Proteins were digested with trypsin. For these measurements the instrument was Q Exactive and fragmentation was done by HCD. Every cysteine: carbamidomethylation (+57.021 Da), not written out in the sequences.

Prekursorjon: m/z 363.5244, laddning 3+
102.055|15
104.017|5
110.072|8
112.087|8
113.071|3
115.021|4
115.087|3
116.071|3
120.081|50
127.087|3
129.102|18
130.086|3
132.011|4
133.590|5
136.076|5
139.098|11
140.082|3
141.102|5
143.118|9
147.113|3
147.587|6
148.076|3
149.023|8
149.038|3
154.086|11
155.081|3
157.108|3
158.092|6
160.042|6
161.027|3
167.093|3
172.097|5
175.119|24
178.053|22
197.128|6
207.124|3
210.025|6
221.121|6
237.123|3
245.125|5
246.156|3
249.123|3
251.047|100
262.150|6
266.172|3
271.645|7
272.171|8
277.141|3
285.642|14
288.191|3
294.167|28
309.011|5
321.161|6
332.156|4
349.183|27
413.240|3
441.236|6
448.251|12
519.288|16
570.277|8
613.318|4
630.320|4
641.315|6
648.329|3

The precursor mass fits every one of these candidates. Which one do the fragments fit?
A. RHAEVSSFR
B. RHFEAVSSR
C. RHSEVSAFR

Final answer: B, RHFEAVSSR. Tally of matched b and y ions: 3 for A, 14 for B and 3 for C.

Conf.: confident, 99%
Ion assignments: immonium E (102.055), immonium H (110.072), immonium R-NH3 (112.087), immonium F (120.081), b2²⁺ (147.587), y1-H2O (157.108), y1-NH3 (158.092), y1 (175.119), b3²⁺ (221.121), y2-NH3 (245.125), y2 (262.150), a2 (266.172), b2-NH3 (277.141), b4²⁺ (285.642), b2 (294.167), b5²⁺ (321.161), y3-NH3 (332.156), y3 (349.183), a3 (413.240), b3 (441.236), y4 (448.251), y5 (519.288), b4 (570.277), a5 (613.318), y6-H2O (630.320), b5 (641.315), y6 (648.329)